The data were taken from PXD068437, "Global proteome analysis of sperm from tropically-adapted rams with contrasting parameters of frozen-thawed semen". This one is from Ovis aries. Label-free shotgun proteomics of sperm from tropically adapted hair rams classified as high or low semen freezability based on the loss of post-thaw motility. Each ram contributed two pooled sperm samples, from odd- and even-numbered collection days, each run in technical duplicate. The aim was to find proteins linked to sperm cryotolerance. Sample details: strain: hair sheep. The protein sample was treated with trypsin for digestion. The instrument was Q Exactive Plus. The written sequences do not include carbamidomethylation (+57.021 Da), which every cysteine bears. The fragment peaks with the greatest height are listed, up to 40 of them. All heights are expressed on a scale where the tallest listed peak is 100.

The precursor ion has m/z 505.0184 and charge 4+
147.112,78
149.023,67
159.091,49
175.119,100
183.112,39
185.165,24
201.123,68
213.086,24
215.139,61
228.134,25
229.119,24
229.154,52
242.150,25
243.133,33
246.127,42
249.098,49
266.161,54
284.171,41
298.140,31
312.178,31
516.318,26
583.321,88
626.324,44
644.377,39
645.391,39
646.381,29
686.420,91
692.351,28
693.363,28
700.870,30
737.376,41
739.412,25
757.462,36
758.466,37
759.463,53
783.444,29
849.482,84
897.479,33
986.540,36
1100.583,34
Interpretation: IETWHKPDLGTLENVHK
Match probability: 90%
Modified residues: none
Mass error: +0.8 ppm
Bonds covered: 6 of 16
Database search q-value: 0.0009
Residues the ladder does not order: I1-E2, T3-L9, G10-T11, E13-V15
Peak assignments: y1 147.112, Imm-W 159.091, a2 215.139, b2 243.133, y2-H2O 266.161, y2 284.171, y5 626.324, y6 739.412, y8 897.479